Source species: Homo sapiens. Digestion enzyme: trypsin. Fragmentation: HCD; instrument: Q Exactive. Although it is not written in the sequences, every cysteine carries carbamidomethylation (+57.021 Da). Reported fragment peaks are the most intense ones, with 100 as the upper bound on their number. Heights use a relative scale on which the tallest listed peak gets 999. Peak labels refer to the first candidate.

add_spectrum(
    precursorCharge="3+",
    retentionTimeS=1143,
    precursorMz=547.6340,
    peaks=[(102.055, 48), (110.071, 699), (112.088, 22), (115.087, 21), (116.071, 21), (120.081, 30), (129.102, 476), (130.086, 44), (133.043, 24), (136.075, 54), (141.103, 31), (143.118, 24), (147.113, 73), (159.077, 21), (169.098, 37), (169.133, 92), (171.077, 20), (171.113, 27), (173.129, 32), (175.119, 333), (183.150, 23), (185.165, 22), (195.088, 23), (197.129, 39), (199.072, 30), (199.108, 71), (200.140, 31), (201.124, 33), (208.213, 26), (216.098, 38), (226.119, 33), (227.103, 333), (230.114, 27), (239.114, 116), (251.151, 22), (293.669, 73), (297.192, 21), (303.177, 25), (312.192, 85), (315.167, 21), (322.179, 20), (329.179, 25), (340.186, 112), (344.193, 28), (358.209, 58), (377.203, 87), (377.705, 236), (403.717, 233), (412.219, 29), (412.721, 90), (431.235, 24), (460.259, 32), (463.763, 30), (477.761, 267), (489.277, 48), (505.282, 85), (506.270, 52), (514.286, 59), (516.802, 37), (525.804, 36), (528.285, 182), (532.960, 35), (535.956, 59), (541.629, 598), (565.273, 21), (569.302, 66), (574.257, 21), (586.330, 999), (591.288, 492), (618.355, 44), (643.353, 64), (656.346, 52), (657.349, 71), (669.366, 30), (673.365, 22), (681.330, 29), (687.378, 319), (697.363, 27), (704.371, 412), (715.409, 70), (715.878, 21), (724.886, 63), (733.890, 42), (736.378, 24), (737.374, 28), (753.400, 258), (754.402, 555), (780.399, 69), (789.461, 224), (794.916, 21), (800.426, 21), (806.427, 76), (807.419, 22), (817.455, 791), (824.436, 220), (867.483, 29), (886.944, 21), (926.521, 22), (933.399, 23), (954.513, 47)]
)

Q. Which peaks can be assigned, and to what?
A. {"175.119": "y1 +R", "489.277": "y4 +AKD", "586.330": "y5 +P", "293.669": "y5(2+)", "687.378": "y6 +T", "344.193": "y6(2+)", "824.436": "y7 +H", "412.721": "y7(2+)", "525.804": "y9(2+) +II", "591.288": "b5", "704.371": "b6 +I", "817.455": "b7 +I", "954.513": "b8 +H", "477.761": "b8(2+)", "528.285": "b9(2+) +T", "733.890": "b13(2+)", "569.302": "y5-NH3", "669.366": "y6-H2O", "806.427": "y7-H2O", "403.717": "y7-H2O(2+)", "460.259": "y8-H2O(2+)", "516.802": "y9-H2O(2+)", "574.257": "b5-NH3", "800.426": "b7-NH3", "724.886": "b13-H2O(2+)", "789.461": "a7", "926.521": "a8", "541.629": "precursor-H2O(3+)", "141.103": "int. PA-CO", "169.098": "int. PA", "171.113": "int. TP-CO", "199.108": "int. TP", "200.140": "int. AK", "239.114": "int. HT", "251.151": "int. IH", "297.192": "int. PAK", "315.167": "int. AKD", "412.219": "int. PAKD", "110.071": "imm. H", "112.088": "imm. R-NH3", "136.075": "imm. Y"}

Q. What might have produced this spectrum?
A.
1. RVYGDIIHTPAKDR | firm, 99%

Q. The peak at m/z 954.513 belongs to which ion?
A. m/z 954.513 is b8: the first 8 residues (RVYGDIIH), charge 1+.

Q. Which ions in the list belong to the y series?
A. y1, y4, y5, y6, y7 and y9.

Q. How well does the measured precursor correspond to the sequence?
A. Referenced to the computed m/z of 547.6338, the error is +0.4 ppm.

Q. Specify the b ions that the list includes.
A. b5, b6, b7, b8, b9 and b13.